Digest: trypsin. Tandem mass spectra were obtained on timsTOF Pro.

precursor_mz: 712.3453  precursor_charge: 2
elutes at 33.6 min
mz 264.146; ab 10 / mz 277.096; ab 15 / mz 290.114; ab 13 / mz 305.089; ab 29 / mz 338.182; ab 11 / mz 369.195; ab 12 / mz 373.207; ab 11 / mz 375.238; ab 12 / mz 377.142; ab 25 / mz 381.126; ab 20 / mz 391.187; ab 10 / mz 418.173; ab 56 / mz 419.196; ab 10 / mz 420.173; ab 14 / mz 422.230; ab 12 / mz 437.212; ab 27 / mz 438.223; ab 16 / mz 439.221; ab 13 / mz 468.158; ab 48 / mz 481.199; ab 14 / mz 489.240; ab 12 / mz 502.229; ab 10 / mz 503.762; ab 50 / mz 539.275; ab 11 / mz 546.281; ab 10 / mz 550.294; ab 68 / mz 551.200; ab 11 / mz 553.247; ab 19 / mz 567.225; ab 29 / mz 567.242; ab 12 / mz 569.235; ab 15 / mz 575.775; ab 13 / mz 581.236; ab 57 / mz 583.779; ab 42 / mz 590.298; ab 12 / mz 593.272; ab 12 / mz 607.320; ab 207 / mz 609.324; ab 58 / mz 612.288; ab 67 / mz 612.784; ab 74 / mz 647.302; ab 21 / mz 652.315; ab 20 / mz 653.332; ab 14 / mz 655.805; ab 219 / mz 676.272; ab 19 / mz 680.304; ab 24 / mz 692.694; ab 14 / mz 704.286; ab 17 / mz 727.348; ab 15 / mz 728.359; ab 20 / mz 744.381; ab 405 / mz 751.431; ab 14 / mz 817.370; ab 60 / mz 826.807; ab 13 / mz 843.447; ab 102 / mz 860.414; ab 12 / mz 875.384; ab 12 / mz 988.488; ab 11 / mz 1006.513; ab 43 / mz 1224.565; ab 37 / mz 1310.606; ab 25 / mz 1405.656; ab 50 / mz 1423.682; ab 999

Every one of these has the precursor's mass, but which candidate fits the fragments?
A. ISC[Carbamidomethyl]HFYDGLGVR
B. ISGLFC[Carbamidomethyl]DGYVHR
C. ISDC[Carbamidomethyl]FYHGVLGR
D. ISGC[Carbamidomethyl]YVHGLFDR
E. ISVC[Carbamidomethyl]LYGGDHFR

ISGC[Carbamidomethyl]YVHGLFDR (D).

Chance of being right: 99%
Identified fragments: 437.21 is y3, 550.29 is y4, 607.32 is y5, 744.38 is y6, 843.45 is y7, 422.23 is y7 2+, 1006.51 is y8, 503.76 is y8 2+, 583.78 is y9 2+, 612.29 is y10 2+, 1310.61 is y11, 655.81 is y11 2+, 418.17 is b4, 581.24 is b5, 680.30 is b6, 817.37 is b7, 419.20 is y3-H2O, 590.30 is y5-NH3, 727.35 is y6-NH3, 988.49 is y8-H2O, 553.25 is a5, 652.32 is a6, 1423.68 is prec, 381.13 is internal GC[Carbamidomethyl]Y, 468.16 is internal SGC[Carbamidomethyl]Y, 612.78 is y10 2+ iso1